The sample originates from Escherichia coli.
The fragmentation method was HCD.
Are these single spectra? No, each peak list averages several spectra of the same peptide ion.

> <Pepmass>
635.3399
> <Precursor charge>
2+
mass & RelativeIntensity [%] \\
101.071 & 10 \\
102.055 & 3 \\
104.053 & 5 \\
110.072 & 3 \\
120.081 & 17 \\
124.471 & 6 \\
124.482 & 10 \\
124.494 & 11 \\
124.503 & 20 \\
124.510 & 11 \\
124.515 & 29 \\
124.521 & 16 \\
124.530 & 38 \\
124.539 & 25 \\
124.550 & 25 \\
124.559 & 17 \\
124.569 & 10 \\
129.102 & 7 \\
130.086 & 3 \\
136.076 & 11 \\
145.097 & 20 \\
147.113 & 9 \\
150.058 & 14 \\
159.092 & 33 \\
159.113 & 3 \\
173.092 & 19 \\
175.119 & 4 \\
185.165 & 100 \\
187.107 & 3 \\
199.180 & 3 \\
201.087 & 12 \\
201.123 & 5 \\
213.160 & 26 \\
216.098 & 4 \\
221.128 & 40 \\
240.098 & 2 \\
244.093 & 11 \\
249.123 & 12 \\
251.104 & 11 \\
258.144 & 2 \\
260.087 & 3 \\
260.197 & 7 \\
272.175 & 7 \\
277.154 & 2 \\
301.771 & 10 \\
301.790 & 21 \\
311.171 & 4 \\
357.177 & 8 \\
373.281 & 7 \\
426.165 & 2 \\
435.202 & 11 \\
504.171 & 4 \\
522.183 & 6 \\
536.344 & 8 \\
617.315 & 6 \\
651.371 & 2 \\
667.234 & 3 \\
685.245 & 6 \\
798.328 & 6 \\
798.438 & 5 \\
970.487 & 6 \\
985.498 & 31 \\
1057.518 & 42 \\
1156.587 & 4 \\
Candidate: LVSGDFDYLLK [0.99]
Formula: C60H92N12O18
Share of listed intensity explained: 31%
Species: Escherichia coli
Order not fixed by the main ion series: G4-D5
What each peak is: 147.113: y1 | 260.197: y2 | 373.281: y3 | 536.344: y4 | 651.371: y5 | 798.438: y6 | 970.487: y8 | 1057.518: y9 | 1156.587: y10 | 213.160: b2 | 129.102: y1-H2O | 130.086: y1-NH3 | 185.165: a2 | 260.087: internal-SGD | 426.165: internal-FDY | 120.081: imm F | 136.076: imm Y